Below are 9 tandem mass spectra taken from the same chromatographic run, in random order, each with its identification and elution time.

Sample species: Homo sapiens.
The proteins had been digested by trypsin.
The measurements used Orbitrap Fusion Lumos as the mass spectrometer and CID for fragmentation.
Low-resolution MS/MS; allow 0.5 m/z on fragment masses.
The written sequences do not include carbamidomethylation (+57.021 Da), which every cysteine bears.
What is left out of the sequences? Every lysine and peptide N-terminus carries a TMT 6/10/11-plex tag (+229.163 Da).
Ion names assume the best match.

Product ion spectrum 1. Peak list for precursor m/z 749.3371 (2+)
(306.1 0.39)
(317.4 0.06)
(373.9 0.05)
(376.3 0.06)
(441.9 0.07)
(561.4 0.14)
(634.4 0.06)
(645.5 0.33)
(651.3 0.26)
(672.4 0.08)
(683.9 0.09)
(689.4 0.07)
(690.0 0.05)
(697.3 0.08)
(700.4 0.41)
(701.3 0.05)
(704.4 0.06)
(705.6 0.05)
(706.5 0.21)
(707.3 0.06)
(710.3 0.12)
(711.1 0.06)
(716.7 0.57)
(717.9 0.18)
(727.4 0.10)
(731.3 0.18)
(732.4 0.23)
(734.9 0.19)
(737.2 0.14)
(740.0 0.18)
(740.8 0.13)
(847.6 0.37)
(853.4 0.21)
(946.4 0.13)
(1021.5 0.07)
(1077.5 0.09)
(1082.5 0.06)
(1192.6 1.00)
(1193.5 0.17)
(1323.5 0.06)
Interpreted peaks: 306.1 y2 +MR, 651.3 y5 +TED, 853.4 y7 +SD, 1082.5 y10 +GGD, 317.4 b1 +S, 645.5 b5, 732.4 b6 +S, 847.6 b7 +D, 1077.5 b9 +TE, 1192.6 b10 +D, 1323.5 b11 +M, 634.4 y5-NH3, 704.4 a6, 1193.5 b10+i
Sequences that fit:
- SVGGDSDTEDMR (prob. 99%)
RT: 31.7 min

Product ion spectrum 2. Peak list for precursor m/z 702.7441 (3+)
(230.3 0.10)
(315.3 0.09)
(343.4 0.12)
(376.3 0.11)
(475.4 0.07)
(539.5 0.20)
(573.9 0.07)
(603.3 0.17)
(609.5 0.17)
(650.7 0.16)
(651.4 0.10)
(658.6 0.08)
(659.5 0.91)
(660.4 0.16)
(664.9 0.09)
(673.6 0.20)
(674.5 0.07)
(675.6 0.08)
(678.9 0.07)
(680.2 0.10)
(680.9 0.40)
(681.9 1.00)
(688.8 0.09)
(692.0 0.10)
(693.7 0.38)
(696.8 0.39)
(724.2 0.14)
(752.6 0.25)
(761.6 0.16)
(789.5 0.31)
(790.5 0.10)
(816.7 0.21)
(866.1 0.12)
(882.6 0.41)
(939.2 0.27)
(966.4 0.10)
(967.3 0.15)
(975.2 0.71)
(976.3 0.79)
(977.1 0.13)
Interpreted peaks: 376.3 y1 +K, 475.4 y2 +V, 761.6 y5 +TGQ, 659.5 y8^2 +KAQ, 882.6 y12^2, 343.4 b1 +L, 789.5 b5, 573.9 b6^2 +K, 609.5 b7^2 +A, 673.6 b8^2 +Q, 724.2 b9^2 +T, 816.7 b11^2 +GQ, 866.1 b12^2 +V, 315.3 a1, 603.3 b3 or y3, 752.6 b10^2 or y10^2, 696.8 parent-H2O^3, 790.5 b5+i
Sequences that fit:
- LMEADKAQTGQVK (prob. 99%)
RT: 69.8 min

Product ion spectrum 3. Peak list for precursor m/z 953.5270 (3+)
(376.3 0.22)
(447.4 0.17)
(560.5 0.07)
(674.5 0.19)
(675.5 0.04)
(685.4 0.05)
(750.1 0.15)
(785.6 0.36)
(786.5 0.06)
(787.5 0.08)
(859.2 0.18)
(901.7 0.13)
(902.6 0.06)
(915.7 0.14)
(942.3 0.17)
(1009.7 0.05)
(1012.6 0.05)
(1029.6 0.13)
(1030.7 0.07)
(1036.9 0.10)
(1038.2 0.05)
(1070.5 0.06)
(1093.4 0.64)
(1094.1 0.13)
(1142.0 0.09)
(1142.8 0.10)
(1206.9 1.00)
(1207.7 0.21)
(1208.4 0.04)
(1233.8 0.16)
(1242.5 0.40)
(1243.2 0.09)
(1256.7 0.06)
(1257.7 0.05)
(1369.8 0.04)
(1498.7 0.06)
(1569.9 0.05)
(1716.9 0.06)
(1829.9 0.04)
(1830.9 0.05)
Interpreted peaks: 376.3 y1 +K, 447.4 y2 +A, 560.5 y3 +L, 674.5 y4 +N, 787.5 y5 +L, 901.7 y6 +N, 1029.6 y7 +Q, 1142.8 y8 +I, 1070.5 b8, 1256.7 b10 +GE, 1369.8 b11 +L, 685.4 b11^2, 1498.7 b12 +E, 750.1 b12^2, 1569.9 b13 +A, 785.6 b13^2, 1716.9 b14 +F, 859.2 b14^2, 1829.9 b15 +I, 915.7 b15^2, 1036.9 b17^2 +QN, 1093.4 b18^2 +L, 1206.9 b20^2 +NL, 1242.5 b21^2 +A, 1012.6 y7-NH3, 675.5 y4+i, 902.6 y6+i, 1030.7 y7+i, 1257.7 b10+i, 1830.9 b15+i
Sequences that fit:
- GAIDDLQQGELEAFIQNLNLAK (prob. 99%)
RT: 152.0 min

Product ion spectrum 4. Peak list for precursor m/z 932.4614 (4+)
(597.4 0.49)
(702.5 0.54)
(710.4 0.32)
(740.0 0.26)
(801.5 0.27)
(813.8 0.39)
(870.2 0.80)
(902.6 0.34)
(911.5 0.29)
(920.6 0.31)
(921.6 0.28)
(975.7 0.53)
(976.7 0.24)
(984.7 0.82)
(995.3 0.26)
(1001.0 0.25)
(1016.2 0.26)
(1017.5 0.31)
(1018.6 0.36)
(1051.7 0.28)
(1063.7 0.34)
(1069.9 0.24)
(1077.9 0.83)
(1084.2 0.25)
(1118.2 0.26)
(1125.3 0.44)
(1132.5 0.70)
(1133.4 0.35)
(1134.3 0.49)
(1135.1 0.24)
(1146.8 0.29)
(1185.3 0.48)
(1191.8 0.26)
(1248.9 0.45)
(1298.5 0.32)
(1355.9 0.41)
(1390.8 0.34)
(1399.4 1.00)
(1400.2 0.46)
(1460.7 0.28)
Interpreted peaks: 597.4 y5, 710.4 y6 +L, 1017.5 y8 +CF, 1132.5 y9 +D, 995.3 y16^2, 1051.7 y17^2 +I, 1125.3 y18^2 +F, 1399.4 y23^2, 702.5 b4, 801.5 b5 +V, 740.0 b11^2, 870.2 b13^2 +FI, 920.6 b14^2 +T, 984.7 b15^2 +Q, 1077.9 b16^2 +W, 1134.3 b17^2 +L, 1248.9 b19^2 +ND, 1298.5 b20^2 +V, 1355.9 b21^2 +D, 1146.8 b27^3, 911.5 b14-H2O^2, 1460.7 y12 or b11-H2O, 1133.4 y9+i
Sequences that fit:
- FPNNVEPVTNHFITQWLNDVDCFLGLHDR (prob. 99%)
RT: 163.8 min

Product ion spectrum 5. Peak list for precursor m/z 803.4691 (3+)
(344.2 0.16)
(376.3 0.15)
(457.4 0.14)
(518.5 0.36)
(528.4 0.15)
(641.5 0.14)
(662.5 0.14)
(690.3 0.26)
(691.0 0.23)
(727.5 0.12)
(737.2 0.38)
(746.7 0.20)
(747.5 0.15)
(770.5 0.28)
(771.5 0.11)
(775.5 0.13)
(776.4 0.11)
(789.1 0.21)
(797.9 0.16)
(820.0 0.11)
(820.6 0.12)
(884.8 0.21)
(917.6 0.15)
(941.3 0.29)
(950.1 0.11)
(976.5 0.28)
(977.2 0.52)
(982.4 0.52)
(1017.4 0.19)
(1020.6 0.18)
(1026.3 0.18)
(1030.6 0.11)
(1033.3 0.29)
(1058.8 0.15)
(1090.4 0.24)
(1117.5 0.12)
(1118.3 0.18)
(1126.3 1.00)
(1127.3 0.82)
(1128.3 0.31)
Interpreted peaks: 376.3 y1 +K, 518.5 y6^2, 690.3 y9^2 +TLE, 746.7 y10^2 +L, 820.0 y11^2 +F, 884.8 y12^2 +E, 941.3 y13^2 +I, 976.5 y14^2 +A, 1033.3 y15^2 +I, 344.2 b1 +N, 457.4 b2 +I, 528.4 b3 +A, 641.5 b4 +I, 770.5 b5 +E, 917.6 b6 +F, 1030.6 b7 +L, 1017.4 b15^2, 662.5 y3-NH3, 775.5 y4-NH3, 771.5 b5+i
Sequences that fit:
- NIAIEFLTLENEIFRK (prob. 99%)
RT: 158.9 min

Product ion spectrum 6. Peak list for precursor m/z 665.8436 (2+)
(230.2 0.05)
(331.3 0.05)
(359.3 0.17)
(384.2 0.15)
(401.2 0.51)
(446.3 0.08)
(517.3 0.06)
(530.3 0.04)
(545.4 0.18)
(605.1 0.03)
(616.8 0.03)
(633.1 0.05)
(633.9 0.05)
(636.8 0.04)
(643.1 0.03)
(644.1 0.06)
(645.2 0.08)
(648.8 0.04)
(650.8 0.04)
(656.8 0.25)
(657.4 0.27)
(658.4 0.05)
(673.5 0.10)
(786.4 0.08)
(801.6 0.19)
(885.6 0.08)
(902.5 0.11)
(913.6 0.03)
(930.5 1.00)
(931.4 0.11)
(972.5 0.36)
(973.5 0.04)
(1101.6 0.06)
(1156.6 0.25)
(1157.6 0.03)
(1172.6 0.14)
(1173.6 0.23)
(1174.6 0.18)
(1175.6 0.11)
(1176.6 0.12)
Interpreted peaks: 401.2 y3 +PER, 530.3 y4 +E, 786.4 y6 +QQ, 885.6 y7 +V, 972.5 y8 +S, 359.3 b1 +E, 446.3 b2 +S, 545.4 b3 +V, 673.5 b4 +Q, 801.6 b5 +Q, 930.5 b6 +E, 1156.6 b8 +PE, 384.2 y3-NH3, 913.6 b6-NH3, 331.3 a1, 517.3 a3, 902.5 a6, 656.8 parent-H2O^2, 931.4 b6+i, 973.5 y8+i, 1157.6 b8+i
Sequences that fit:
- ESVQQEPER (prob. 99%)
RT: 21.4 min

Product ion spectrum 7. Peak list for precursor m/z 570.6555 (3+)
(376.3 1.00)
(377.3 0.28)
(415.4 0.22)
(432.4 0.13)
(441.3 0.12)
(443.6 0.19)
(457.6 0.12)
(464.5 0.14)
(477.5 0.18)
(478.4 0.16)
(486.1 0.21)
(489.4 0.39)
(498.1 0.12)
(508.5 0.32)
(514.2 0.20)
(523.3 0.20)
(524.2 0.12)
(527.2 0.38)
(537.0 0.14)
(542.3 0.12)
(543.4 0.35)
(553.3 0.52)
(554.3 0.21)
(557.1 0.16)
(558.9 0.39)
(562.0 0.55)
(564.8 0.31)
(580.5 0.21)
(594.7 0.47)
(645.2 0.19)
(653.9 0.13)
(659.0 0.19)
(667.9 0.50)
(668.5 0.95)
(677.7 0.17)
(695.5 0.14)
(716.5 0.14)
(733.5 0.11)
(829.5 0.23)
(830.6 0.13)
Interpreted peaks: 376.3 y1 +K, 523.3 y2 +F, 580.5 y3 +G, 695.5 y4 +D, 441.3 y6^2 +GE, 498.1 y7^2 +L, 716.5 b4, 829.5 b5 +L, 415.4 b5^2, 508.5 b7^2 +GE, 594.7 b9^2 +DG, 667.9 b10^2 +F, 659.0 b10-H2O^2, 564.8 parent-H2O^3, 377.3 y1+i, 830.6 b5+i
Sequences that fit:
- MILELGEDGFK (prob. 99%)
RT: 130.2 min

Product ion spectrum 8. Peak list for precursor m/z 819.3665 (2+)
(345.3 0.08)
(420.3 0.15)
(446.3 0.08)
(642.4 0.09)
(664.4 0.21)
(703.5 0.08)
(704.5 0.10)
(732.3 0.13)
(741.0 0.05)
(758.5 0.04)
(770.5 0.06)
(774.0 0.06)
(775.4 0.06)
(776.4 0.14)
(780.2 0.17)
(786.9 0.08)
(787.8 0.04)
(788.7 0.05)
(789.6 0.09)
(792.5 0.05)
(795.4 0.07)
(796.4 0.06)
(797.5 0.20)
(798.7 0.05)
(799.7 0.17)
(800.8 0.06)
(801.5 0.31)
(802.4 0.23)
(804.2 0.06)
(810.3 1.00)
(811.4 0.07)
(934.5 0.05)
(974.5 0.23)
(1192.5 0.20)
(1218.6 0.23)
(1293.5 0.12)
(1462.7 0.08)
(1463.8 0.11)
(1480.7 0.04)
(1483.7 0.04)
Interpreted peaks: 420.3 y4, 664.4 y6 +ED, 1192.5 y11, 1293.5 y12 +T, 345.3 b1 +D, 446.3 b2 +T, 642.4 b4 +PV, 802.4 b5 +C, 974.5 b7 +GD, 1218.6 b9 +ED, 1463.8 b12 +SSA, 810.3 parent-H2O^2
Sequences that fit:
- DTPVCGDEDSSAR (prob. 99%)
RT: 27.1 min

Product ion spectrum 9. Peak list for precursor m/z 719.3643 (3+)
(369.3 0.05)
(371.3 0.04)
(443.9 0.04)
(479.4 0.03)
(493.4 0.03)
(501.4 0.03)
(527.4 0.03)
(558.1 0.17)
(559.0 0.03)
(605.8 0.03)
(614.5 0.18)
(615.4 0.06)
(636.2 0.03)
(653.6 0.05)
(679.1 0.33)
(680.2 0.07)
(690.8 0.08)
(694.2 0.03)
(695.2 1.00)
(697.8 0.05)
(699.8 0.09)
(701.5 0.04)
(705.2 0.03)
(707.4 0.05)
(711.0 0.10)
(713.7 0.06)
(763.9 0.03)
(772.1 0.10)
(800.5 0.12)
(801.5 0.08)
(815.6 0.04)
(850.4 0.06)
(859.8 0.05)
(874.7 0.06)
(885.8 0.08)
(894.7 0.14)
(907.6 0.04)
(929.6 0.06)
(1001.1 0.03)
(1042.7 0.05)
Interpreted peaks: 369.3 y3 +PPR, 527.4 y5 +SA, 614.5 y6 +S, 800.5 y8 +GE, 929.6 y9 +E, 1042.7 y10 +L, 699.8 y13^2 +QVE, 501.4 b2 +RD, 443.9 b5^2 +QEQ, 493.4 b6^2 +V, 558.1 b7^2 +E, 679.1 b9^2 +LE, 707.4 b10^2 +G, 772.1 b11^2 +E, 815.6 b12^2 +S, 894.7 b14^2 +SA, 615.4 y6+i
Sequences that fit:
- RDQEQVELEGESSAPPR (prob. 99%)
RT: 45.1 min